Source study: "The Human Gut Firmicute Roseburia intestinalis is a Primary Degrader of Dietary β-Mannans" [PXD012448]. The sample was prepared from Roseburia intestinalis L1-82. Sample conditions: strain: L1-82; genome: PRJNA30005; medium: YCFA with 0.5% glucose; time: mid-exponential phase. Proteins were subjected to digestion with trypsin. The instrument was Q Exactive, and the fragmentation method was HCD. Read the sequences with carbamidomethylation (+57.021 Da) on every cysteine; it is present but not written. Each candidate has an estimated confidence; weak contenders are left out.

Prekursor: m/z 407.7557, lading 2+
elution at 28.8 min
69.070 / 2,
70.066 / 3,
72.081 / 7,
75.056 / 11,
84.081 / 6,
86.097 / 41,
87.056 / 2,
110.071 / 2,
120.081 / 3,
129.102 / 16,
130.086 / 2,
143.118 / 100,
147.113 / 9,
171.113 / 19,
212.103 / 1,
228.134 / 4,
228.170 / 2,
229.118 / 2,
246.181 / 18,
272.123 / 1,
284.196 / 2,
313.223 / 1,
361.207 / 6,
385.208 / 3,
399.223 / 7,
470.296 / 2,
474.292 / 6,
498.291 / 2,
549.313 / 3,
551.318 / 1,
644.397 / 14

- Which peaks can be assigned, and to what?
  immonium V	72.081
immonium K-17	84.081
immonium L/I	86.097
y1-18	129.102
y1-17	130.086
a2	143.118
y1	147.113
b2	171.113
b3	228.134
y2-18	228.170
int ID	229.118
y2	246.181
int IGI	284.196
y3	361.207
int GIID	399.223
y4	474.292
b6-18	551.318
y6	644.397

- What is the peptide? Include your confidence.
  * GIGIIDVK | 99%

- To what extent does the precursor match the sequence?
  The theoretical value, m/z 407.7553, yields a relative error of +1.0 ppm.